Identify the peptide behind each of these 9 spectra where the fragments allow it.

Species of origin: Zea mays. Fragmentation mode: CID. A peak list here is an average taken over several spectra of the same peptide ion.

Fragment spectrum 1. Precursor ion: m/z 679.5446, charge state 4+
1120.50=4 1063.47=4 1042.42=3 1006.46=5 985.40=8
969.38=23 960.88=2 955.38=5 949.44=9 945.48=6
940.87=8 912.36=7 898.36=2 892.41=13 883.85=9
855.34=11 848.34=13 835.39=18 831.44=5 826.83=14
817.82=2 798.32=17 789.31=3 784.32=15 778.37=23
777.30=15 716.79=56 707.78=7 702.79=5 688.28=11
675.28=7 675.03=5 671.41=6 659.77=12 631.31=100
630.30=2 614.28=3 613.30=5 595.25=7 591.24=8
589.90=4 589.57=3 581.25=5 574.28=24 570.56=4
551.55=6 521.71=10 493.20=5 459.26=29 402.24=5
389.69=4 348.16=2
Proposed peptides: {"RDFGDADAHGFEGGYGGGGGGFGDGGVAR": "confident, 99%"}
Matched intensity: 90%
Residues whose order the peaks leave open: R1-D5, A6-D7, G26-R29
Peak annotations: y8 2+ = 389.69 | y4 = 402.24 | y5 = 459.26 | b9 2+ = 493.20 | b10 2+ = 521.71 | b16 3+ = 551.55 | b17 3+ = 570.56 | y6 = 574.28 | b18 3+ = 589.57 | b18 3+ iso1 = 589.90 | b5 = 591.24 | b11 2+ = 595.25 | y7-H2O = 613.30 | y7-NH3 = 614.28 | y7 = 631.31 | b12 2+ = 659.77 | precursor-H2O 4+ = 675.03 | precursor-NH3 4+ = 675.28 | b13 2+ = 688.28 | b14-H2O 2+ = 707.78 | b14 2+ = 716.79 | b7 = 777.30 | y8 = 778.37 | b15-H2O 2+ = 789.31 | b15 2+ = 798.32 | b16-H2O 2+ = 817.82 | b16 2+ = 826.83 | y9 = 835.39 | b8 = 848.34 | b17 2+ = 855.34 | b18 2+ = 883.85 | y10 = 892.41 | b19 2+ = 912.36 | b20 2+ = 940.87 | y11 = 949.44 | b21 2+ = 969.38 | b9 = 985.40 | y12 = 1006.46 | b10 = 1042.42 | y13 = 1063.47 | y14 = 1120.50

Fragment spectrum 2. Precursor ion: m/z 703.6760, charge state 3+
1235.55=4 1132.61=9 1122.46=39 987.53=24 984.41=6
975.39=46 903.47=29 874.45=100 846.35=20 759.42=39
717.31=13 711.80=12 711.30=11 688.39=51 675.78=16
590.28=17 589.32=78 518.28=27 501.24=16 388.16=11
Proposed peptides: {"SHYLN(deam)TEEFIDAVATELR": "confident, 99%"}
Matched intensity: 89%
Residues whose order the peaks leave open: S1-Y3, N5-T6, T15-R18
Peak annotations: b3 = 388.16 | b4 = 501.24 | y4 = 518.28 | y5 = 589.32 | b11 2+ = 675.78 | y6 = 688.39 | b12 2+ = 711.30 | b12 2+ iso1 = 711.80 | b6 = 717.31 | y7 = 759.42 | b7 = 846.35 | y8 = 874.45 | b8 = 975.39 | y9 = 987.53 | b9 = 1122.46 | b10 = 1235.55

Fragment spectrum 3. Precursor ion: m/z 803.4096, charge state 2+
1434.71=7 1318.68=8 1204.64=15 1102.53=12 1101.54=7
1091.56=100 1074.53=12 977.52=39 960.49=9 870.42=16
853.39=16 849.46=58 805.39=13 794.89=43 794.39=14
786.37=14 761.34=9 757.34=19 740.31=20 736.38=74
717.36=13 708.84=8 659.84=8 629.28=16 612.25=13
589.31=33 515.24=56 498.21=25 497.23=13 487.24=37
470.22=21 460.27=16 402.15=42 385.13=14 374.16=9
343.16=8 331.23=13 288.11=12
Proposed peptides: {"TADNINQLFEEIAK": "confident, 99%"}
Matched intensity: 90%
Residues whose order the peaks leave open: T1-A2, I12-K14
Peak annotations: b3 = 288.11 | y3 = 331.23 | int. DNI = 343.16 | a4 = 374.16 | b4-NH3 = 385.13 | b4 = 402.15 | y4 = 460.27 | a5 = 487.24 | b5-H2O = 497.23 | b5-NH3 = 498.21 | b5 = 515.24 | y5 = 589.31 | b6-NH3 = 612.25 | b6 = 629.28 | y11 2+ = 659.84 | y12-NH3 2+ = 708.84 | y12 2+ = 717.36 | y6 = 736.38 | b7-NH3 = 740.31 | b7 = 757.34 | precursor-H2O 2+ = 794.39 | precursor-NH3 2+ = 794.89 | y7 = 849.46 | b8-NH3 = 853.39 | b8 = 870.42 | y8-NH3 = 960.49 | y8 = 977.52 | y9-NH3 = 1074.53 | y9 = 1091.56 | y10 = 1204.64 | y11 = 1318.68

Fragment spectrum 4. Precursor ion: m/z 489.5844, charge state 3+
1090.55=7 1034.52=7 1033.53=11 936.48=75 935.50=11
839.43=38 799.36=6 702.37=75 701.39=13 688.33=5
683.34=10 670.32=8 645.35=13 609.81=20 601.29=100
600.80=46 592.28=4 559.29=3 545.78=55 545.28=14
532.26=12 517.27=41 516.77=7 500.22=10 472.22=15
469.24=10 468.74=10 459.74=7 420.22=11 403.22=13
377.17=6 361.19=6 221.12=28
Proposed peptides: {"TFQGPPHGIQ(deam)VER": "confident, 99%"}
Matched intensity: 85%
Protein match: Ribulose bisphosphate carboxylase large chain (rbcL, P00874)
Taxon: Zea mays
Residues whose order the peaks leave open: V11-R13
Peak annotations: a2 = 221.12 | b3 = 377.17 | y3 = 403.22 | y7 2+ = 420.22 | y8 2+ = 468.74 | y8 2+ iso1 = 469.24 | y9 2+ = 517.27 | y4 = 532.26 | y10 2+ = 545.78 | y11-H2O 2+ = 600.80 | y11-NH3 2+ = 601.29 | y11 2+ = 609.81 | y5 = 645.35 | y12 2+ = 683.34 | y6 = 702.37 | y7 = 839.43 | y8 = 936.48 | y9 = 1033.53 | y9 iso1 = 1034.52 | y10 = 1090.55

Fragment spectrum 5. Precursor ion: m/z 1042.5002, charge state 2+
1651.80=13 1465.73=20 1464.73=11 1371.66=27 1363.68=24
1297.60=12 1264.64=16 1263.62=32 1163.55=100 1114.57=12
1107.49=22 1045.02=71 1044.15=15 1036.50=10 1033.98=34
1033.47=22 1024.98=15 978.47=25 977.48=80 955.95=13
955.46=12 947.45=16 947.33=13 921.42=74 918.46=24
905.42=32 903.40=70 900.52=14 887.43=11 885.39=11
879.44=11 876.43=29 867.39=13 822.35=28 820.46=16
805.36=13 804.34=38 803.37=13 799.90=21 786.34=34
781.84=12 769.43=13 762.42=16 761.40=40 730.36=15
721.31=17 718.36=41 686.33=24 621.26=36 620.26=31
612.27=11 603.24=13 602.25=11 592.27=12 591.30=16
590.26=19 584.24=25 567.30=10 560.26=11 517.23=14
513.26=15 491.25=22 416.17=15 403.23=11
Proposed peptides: {"SSTGTWTTVWTDGLTSLDR": "confident, 99%"}
Matched intensity: 50%
Protein match: Ribulose bisphosphate carboxylase large chain (rbcL, P00874)
Taxon: Zea mays
Residues whose order the peaks leave open: T3-W6, G13-L14, T15-S16, L17-R19
Peak annotations: y3 = 403.23 | b5-H2O = 416.17 | y5 = 591.30 | a6 = 592.27 | b6-H2O = 602.25 | b6 = 620.26 | b7 = 721.31 | y7 = 761.40 | y7 iso1 = 762.42 | b8-H2O = 804.34 | b8-H2O iso1 = 805.36 | b8 = 822.35 | y8 = 876.43 | b9-H2O = 903.40 | b9 = 921.42 | y17 2+ = 955.46 | y17 2+ iso1 = 955.95 | y9 = 977.48 | y9 iso1 = 978.47 | precursor-H2O 2+ = 1033.47 | precursor-NH3 2+ = 1033.98 | b10 = 1107.49 | y10 = 1163.55 | y12 = 1363.68 | y13 = 1464.73

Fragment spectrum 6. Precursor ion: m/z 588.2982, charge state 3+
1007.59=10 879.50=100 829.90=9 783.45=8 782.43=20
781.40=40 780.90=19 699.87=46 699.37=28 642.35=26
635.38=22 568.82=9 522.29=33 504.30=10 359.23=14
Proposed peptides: {"SNYN(deam)FEKPFLYLAR": "possible, 60%", "SN(deam)YNFEKPFLYLAR": "possible, 40%"}
Peak annotations, taking the likeliest candidate: y3 = 359.23 | y8 2+ = 504.30 | y4 = 522.29 | y9 2+ = 568.82 | y5 = 635.38 | y10 2+ = 642.35 | y11 2+ = 699.87 | y12 2+ = 781.40 | y13-NH3 2+ = 829.90 | y7 = 879.50 | y8 = 1007.59

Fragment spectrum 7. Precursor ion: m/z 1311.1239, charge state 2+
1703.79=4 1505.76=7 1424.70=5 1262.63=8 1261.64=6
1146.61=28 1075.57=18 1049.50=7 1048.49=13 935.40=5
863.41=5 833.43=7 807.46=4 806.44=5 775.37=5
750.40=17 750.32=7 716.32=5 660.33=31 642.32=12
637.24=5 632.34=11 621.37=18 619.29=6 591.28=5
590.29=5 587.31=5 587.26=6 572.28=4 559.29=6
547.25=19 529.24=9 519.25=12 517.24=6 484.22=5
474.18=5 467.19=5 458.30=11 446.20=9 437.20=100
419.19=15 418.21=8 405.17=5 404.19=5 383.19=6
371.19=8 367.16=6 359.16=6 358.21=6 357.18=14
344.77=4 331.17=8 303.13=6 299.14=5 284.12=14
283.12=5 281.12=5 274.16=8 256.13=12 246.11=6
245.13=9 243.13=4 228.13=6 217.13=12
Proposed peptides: {"TSGGPFIATSYDYDAPIDEYGLLR": "probable, 90%"}
Matched intensity: 38%
Residues whose order the peaks leave open: T1-G3, P5-F6, A8-D12, P16-D18, G21-R24
Peak annotations: b3 = 246.11 | int. DAP = 284.12 | int. SGGP = 299.14 | b4 = 303.13 | int. PFI = 358.21 | y4 = 458.30 | a6 = 519.25 | b6-H2O = 529.24 | b6 = 547.25 | y5 = 621.37 | a7 = 632.34 | b7-H2O = 642.32 | b7 = 660.33 | y6 = 750.40 | y9 = 1075.57 | y10 = 1146.61 | y11 = 1261.64 | y11 iso1 = 1262.63 | y12 = 1424.70

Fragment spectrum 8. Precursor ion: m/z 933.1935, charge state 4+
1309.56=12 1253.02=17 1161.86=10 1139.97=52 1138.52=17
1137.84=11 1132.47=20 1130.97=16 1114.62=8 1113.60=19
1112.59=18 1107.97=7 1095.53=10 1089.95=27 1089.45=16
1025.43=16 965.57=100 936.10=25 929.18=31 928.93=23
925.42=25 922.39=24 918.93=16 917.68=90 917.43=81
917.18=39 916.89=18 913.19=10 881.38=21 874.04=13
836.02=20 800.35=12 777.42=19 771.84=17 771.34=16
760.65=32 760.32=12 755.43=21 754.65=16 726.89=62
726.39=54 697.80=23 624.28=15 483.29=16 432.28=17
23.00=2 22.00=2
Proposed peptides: {"RPEEIGAGDQGHM(ox)FGYATDETPELM(ox)PLSHVLATK": "probable, 90%"}
Matched intensity: 81%
Residues whose order the peaks leave open: R1-D9, Q10-H12, G15-Y16, T18-E20, P22-E23, P26-L27, S28-V30, A32-K34
Peak annotations: y4 = 432.28 | y9 2+ = 483.29 | b12 2+ = 624.28 | b13 2+ = 697.80 | y13 2+ = 726.39 | y13 2+ iso1 = 726.89 | y7 = 755.43 | b21 3+ = 760.32 | b21 3+ iso1 = 760.65 | b14 2+ = 771.34 | b14 2+ iso1 = 771.84 | b16 2+ = 881.38 | b17 2+ = 916.89 | precursor-CH4SO 4+ = 917.18 | precursor-CH4SO 4+ iso1 = 917.43 | precursor-CH4SO 4+ iso2 = 917.68 | b25 3+ = 922.39 | b9 = 925.42 | precursor-NH3 4+ = 928.93 | precursor-NH3 4+ iso1 = 929.18 | y9 = 965.57 | b20 2+ = 1089.45 | b20 2+ iso1 = 1089.95 | y10 = 1112.59 | y10 iso1 = 1113.60 | b21-H2O 2+ = 1130.97 | b31 3+ = 1137.84 | b21 2+ = 1139.97 | b23 2+ = 1253.02 | b24 2+ = 1309.56

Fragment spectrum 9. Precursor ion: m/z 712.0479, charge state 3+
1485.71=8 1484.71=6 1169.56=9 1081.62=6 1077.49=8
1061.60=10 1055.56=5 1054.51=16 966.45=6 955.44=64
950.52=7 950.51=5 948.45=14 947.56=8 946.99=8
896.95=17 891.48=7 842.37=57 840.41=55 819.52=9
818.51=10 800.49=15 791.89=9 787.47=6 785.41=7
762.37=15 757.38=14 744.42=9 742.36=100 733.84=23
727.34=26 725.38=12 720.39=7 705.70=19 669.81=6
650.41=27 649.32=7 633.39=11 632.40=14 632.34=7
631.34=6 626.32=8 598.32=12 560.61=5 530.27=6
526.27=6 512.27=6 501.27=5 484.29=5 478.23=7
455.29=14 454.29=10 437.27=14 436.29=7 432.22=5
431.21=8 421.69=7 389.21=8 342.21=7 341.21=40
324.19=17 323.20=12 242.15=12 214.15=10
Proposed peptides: {"QLVLPVPAFN(deam)VIN(deam)GGSHAGNK": "confident, 98%"}
Matched intensity: 51%
Protein match: Enolase 2 (ENO2, P42895)
Taxon: Zea mays
Residues whose order the peaks leave open: Q1-L2, P5-V6, P7-A8, G14-S16, A18-K21
Peak annotations: a2 = 214.15 | b2 = 242.15 | b3-H2O = 323.20 | b3-NH3 = 324.19 | b3 = 341.21 | y4 = 389.21 | y9 2+ = 421.69 | b4-H2O = 436.29 | b4-NH3 = 437.27 | b4 = 454.29 | y10 2+ = 478.23 | int. PVPAF = 512.27 | y5 = 526.27 | b6-H2O = 632.40 | b6-NH3 = 633.39 | b6 = 650.41 | y8 = 727.34 | y15-H2O 2+ = 733.84 | b8-H2O = 800.49 | b8 = 818.51 | b8 iso1 = 819.52 | y9 = 842.37 | y19 2+ = 946.99 | b9-H2O = 947.56 | y10 = 955.44 | y11 = 1054.51 | y12 = 1169.56 | y15 = 1484.71 | y15 iso1 = 1485.71